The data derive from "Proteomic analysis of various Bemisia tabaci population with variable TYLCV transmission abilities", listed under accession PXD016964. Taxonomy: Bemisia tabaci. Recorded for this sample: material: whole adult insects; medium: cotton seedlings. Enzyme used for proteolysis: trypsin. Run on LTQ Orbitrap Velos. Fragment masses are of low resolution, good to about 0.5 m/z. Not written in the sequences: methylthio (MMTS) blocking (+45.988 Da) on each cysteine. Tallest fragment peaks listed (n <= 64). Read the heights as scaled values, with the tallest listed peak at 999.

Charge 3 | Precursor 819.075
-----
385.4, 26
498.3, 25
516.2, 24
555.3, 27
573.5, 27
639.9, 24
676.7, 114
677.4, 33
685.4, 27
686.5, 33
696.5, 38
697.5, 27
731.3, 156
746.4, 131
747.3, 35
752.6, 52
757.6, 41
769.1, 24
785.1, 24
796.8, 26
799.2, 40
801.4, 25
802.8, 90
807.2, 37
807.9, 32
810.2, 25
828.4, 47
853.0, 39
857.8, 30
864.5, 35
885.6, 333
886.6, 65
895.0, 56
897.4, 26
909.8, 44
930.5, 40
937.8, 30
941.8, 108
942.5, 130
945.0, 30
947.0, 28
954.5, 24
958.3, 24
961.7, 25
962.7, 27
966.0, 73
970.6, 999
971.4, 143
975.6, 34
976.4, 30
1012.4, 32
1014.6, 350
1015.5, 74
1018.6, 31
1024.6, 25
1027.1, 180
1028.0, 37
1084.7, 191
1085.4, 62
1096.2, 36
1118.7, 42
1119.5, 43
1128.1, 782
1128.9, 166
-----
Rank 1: SLSDLGLDYVDMYLIHAPFGTK (90%)
Modified residues: none
Backbone bonds with an ion: 8 of 21
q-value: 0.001
Protein match: NADP-dependent oxidoreductase domain-containing protein (BEMITA_LOCUS11963, A0A9P0AK48)
Residues: 115-136
Annotation:
516.2  b5
555.3  b6-H2O
686.5  b7
746.4  y13++
801.4  b8
885.6  y15++
941.8  y16++
970.6  y17++
1027.1  y18++
1084.7  y19++
1128.1  y20++